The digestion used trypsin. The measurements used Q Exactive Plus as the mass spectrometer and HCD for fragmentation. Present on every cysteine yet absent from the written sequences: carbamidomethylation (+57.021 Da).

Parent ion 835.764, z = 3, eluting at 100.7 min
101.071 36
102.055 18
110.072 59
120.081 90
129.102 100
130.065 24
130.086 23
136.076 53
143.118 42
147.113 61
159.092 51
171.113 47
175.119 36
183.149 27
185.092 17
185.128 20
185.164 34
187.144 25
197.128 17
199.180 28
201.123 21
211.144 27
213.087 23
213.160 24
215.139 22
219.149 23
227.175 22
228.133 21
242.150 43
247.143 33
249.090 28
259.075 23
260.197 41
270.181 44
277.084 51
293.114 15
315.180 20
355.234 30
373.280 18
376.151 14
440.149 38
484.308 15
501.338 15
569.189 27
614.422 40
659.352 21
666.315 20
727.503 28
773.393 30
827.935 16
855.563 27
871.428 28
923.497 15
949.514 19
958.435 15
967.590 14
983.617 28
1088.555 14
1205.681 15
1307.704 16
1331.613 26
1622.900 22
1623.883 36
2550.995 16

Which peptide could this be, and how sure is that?
M[+15.9949]EYEWKPDEQGLQQILQLLK
Conf.: 99%
Not ruled out: none

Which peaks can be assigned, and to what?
{"y1": 147.11, "y2": 260.20, "y3": 373.28, "y3++": 187.14, "y4": 501.34, "y5": 614.42, "y6": 727.50, "y7": 855.56, "y8": 983.62, "y14": 1622.90, "b2": 277.08, "b3": 440.15, "b4": 569.19, "y1-H2O": 129.10, "y1-NH3": 130.09, "y4-NH3": 484.31, "b2-CH4SO": 213.09, "b2-H2O": 259.08, "b3-CH4SO": 376.15, "a2": 249.09, "internal-QIL": 355.23, "immonium Q": 101.07, "immonium E": 102.06, "immonium Y": 136.08, "immonium W": 159.09}

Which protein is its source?
Transportin-1 (TNPO1, Q92973), residues 9 to 28.